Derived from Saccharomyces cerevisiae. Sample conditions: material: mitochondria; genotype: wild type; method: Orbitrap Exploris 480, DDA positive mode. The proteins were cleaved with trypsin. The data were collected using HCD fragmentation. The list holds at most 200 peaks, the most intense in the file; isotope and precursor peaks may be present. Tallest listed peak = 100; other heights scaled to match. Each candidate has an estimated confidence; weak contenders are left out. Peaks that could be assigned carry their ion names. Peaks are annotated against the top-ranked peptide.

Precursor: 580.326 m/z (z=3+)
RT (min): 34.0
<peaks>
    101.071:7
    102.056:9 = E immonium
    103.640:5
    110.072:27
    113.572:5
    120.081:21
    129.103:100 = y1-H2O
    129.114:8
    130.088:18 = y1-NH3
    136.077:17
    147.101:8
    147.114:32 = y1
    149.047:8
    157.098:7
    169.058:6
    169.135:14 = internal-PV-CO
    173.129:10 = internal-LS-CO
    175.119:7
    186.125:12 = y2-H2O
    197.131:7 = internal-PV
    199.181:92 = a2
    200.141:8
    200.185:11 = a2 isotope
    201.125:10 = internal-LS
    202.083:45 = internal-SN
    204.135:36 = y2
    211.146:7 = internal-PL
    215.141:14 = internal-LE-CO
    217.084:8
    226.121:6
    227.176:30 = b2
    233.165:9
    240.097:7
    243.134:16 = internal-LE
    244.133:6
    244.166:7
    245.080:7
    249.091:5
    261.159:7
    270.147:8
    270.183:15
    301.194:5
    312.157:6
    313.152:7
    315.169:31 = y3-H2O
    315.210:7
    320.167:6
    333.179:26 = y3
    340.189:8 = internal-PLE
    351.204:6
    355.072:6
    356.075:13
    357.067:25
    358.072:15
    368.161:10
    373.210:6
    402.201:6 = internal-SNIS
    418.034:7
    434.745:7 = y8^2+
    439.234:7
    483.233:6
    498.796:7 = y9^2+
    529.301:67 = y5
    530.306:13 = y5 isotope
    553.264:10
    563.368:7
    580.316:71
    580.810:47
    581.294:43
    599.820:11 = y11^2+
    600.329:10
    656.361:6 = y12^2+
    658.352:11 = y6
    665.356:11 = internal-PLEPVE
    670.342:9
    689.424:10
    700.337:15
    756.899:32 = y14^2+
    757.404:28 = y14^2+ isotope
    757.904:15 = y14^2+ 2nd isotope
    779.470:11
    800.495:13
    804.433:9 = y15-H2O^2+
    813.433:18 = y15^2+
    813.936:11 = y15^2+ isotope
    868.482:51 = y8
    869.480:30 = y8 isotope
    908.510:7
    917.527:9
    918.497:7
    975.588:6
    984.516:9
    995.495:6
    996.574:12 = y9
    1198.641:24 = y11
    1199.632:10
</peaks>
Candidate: ILSNISDKPLEPVEGK, secure
PTMs: none; Elemental formula: C77H131N19O26; Backbone bonds with an ion: 11 of 15; Source protein: tRNA threonylcarbamoyladenosine dehydratase 2 (TCD2, P36101); Organism: Saccharomyces cerevisiae; Neutral mass: 1737.956 Da